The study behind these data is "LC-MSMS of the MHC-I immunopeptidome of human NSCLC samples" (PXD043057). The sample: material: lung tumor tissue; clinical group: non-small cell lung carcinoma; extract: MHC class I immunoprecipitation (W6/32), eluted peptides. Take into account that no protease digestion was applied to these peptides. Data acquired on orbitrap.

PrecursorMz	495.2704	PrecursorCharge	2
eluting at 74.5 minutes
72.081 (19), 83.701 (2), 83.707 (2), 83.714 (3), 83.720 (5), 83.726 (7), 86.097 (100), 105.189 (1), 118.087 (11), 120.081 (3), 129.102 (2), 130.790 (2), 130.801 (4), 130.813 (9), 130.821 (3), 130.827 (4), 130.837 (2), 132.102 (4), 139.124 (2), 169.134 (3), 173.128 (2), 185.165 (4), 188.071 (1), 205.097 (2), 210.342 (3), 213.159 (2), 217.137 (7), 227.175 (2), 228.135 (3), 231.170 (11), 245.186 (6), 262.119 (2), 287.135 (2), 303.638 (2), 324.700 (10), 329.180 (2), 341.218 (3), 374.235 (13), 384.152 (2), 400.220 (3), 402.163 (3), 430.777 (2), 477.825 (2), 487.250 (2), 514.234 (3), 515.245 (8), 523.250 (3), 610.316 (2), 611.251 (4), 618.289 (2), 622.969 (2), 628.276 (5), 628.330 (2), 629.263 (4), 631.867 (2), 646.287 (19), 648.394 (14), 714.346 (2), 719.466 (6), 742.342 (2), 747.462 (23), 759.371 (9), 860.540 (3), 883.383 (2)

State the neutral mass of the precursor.
Multiplying (m/z − 1.00728) by 2 gives a neutral mass of 988.526 Da.

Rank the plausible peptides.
{"KEAADMILV": 0.99}

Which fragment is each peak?
72.081 is V immonium | 86.097 is L/I immonium | 118.087 is y1 | 213.159 is y2-H2O | 227.175 is int(IL) | 231.170 is y2 | 329.180 is b3 | 400.220 is b4 | 487.250 is a5 | 515.245 is b5 | 618.289 is a6 | 628.276 is b6-H2O | 629.263 is b6-NH3 | 646.287 is b6 | 742.342 is b7-NH3 | 759.371 is b7

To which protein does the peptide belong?
Calcium-transporting ATPase type 2C member 1 (ATP2C1, P98194), residues 670 to 678.

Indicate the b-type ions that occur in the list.
b3, b4, b5, b6 and b7.

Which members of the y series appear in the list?
y1 and y2.

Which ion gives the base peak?
m/z 86.097, ion L/I immonium, the immonium ion of leucine or isoleucine.